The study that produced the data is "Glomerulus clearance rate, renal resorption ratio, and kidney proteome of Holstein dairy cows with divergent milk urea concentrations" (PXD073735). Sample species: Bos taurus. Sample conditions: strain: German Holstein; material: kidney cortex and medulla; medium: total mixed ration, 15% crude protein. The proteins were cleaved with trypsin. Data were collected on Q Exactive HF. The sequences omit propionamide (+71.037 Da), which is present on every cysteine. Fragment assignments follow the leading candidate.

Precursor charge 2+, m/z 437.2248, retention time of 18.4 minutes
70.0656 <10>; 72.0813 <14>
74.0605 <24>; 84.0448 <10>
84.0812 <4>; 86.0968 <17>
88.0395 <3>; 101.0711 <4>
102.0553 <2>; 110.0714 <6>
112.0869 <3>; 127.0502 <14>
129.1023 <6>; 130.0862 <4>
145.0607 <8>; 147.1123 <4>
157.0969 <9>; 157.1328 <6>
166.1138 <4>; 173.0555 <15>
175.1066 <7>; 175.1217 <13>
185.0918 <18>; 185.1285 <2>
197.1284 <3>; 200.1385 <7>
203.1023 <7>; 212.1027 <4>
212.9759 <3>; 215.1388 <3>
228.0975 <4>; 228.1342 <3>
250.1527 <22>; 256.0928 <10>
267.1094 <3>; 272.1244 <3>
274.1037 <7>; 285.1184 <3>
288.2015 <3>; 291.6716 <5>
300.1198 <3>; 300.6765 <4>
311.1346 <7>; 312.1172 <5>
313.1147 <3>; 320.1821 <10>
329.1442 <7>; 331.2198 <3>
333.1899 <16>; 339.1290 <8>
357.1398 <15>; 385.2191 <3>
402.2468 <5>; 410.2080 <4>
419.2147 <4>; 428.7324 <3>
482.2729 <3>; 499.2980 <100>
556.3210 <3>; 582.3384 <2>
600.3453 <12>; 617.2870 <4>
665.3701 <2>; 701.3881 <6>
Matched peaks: 175.1217 (y1 +R); 288.2015 (y2 +L); 402.2468 (y3 +N); 499.2980 (y4 +P); 250.1527 (y4++); 600.3453 (y5 +T); 300.6765 (y5++); 701.3881 (y6 +T); 173.0555 (b2 +GD); 274.1037 (b3 +T); 385.2191 (y3-NH3); 482.2729 (y4-NH3); 582.3384 (y5-H2O); 291.6716 (y5-H2O++); 256.0928 (b3-H2O); 357.1398 (b4-H2O); 145.0607 (a2); 175.1066 (int(TT-CO)); 185.0918 (int(TT-H2O)); 200.1385 (int(NL-CO)); 203.1023 (int(TT)); 212.1027 (int(PN)); 228.1342 (int(NL)); 70.0656 (Imm-P); 74.0605 (Imm-T); 86.0968 (Imm-L/I); 88.0395 (Imm-D); 112.0869 (Imm-R-NH3)
Candidate sequences:
  GDTTPNLR [0.99]
Modified residues: none | Formula: C35H60N12O14 | Theoretical neutral mass: 872.4352 Da | Precursor mass error: -0.2 ppm | Share of listed intensity explained: 64% | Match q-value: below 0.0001 | Neutral mass: 872.435 Da